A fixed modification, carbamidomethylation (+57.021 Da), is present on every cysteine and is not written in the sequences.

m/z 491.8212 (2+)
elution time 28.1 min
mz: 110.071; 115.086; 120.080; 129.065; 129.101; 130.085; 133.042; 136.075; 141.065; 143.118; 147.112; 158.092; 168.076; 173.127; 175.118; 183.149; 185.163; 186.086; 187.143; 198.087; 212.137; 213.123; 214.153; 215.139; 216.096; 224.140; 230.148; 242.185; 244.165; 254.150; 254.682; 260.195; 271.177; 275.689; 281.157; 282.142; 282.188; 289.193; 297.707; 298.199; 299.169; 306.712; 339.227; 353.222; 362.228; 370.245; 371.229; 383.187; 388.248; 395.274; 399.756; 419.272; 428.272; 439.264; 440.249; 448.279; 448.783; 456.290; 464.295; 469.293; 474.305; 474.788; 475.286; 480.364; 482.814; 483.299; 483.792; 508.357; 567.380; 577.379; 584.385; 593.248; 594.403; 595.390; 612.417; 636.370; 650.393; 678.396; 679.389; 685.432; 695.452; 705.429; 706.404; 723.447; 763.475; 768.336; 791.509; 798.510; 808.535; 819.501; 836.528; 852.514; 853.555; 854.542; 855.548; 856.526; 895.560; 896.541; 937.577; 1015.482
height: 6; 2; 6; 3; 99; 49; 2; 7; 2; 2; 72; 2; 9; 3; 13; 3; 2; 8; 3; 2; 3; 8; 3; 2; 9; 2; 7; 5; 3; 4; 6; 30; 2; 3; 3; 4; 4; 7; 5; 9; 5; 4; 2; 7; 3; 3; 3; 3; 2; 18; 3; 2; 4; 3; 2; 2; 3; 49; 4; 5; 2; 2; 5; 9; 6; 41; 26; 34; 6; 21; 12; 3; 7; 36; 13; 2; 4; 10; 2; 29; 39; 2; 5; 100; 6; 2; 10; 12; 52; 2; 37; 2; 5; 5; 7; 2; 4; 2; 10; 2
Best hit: R[Dimethyl]PLLSQLK (prob. 90%)
Modifications: dimethylation on R1
Chemical formula: C45H83N13O11
Calculated mass: 981.6335 Da
Precursor error: -5.7 ppm
Protein's organism: Homo sapiens
Peaks accounted for:
129.101 y1-18
130.085 y1-17
147.112 y1
198.087 int SQ-18
216.096 int SQ
242.185 y2-18
254.682 b4(2+)
260.195 y2
282.188 b2
289.193 b5-18(2+)
298.199 b5(2+)
353.222 b6-18(2+)
362.228 b6(2+)
370.245 y3-18
371.229 y3-17
395.274 b3
399.756 y7(2+)
475.286 y4
480.364 a4
482.814 precursor-18(2+)
508.357 b4
577.379 b5-18
595.390 b5
695.452 a6
723.447 b6
798.510 y7
808.535 a7
819.501 b7-17
836.528 b7

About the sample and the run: This sample is of Homo sapiens origin. Recorded for this sample: strain: A549; material: cell lysate immunoprecipitate; extract: anti-FLAG immunoprecipitation. Enzyme used for proteolysis: trypsin. For these measurements the instrument was Orbitrap Exploris 480 and fragmentation was done by HCD.